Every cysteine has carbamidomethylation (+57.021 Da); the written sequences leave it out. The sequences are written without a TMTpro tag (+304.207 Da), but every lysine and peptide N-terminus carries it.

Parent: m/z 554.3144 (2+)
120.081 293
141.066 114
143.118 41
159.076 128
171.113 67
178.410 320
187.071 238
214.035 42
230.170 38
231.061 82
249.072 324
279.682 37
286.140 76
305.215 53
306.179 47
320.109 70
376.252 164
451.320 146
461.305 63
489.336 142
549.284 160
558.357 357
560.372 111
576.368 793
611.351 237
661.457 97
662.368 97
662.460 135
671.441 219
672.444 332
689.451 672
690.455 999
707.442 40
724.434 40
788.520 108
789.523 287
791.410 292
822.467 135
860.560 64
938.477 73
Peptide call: ALSIVADD (prob. 99%)
Modified residues: only the fixed ones
Chemical formula: C42[13C]7H83N9[15N]2O17
Share of listed intensity explained: 41%
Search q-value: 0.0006
From protein: Bridging integrator 3 (BIN3, Q9NQY0)
Precursor neutral mass: 1106.614 Da
Stretches of unproven order: none
Peak assignments:
ion	m/z
y2-H2O+	231.061
y2+	249.072
internal VAD	286.140
whole tag	305.215
y3+	320.109
b1+	376.252
b2+	489.336
b3-H2O+	558.357
b3+	576.368
a4+	661.457
b4-H2O+	671.441
b4+	689.451
b5+	788.520

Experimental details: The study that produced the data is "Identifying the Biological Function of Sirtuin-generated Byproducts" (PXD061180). Species of origin: Homo sapiens. The sample: strain: HCT116; material: cell lysate; extract: soluble fraction after 48-58 °C heat gradient; multiplexed treatments: water control, O-acetyl-ADP-ribose, ADP-ribose, nicotinamide, NAD, AMP (1 mM each). The enzyme used for digestion was trypsin. MS2 spectra: HCD, acquired on Orbitrap Fusion Lumos.